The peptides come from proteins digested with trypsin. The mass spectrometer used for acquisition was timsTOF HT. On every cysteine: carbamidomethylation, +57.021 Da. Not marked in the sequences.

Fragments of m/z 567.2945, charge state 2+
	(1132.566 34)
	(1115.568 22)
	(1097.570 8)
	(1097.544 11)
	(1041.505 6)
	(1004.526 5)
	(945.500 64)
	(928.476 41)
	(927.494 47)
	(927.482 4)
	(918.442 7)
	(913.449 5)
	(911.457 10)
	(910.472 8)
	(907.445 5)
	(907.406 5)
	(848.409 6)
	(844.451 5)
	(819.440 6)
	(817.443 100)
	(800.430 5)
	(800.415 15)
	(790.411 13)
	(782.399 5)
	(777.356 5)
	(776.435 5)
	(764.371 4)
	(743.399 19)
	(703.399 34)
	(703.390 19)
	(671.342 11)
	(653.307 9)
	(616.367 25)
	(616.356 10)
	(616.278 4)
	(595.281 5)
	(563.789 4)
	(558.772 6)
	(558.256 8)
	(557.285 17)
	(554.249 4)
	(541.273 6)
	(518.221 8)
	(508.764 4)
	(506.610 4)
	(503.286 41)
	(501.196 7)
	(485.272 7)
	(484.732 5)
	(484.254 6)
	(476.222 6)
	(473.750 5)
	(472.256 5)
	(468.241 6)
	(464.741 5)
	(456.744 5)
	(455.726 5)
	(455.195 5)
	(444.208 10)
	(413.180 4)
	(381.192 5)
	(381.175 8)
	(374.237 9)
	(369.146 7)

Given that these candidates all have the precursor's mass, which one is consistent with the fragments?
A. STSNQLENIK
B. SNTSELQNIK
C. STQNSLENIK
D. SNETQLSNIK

Answer: C

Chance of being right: 99%
Peaks accounted for:
y3	374.24
b4-H2O	413.18
internal-NSLE	444.21
y8-NH3++	464.74
y4-H2O	485.27
b5-NH3	501.20
y4	503.29
b5	518.22
y5	616.37
y6	703.40
y7-NH3	800.42
y7	817.44
y8-H2O	927.49
y8-NH3	928.48
y8	945.50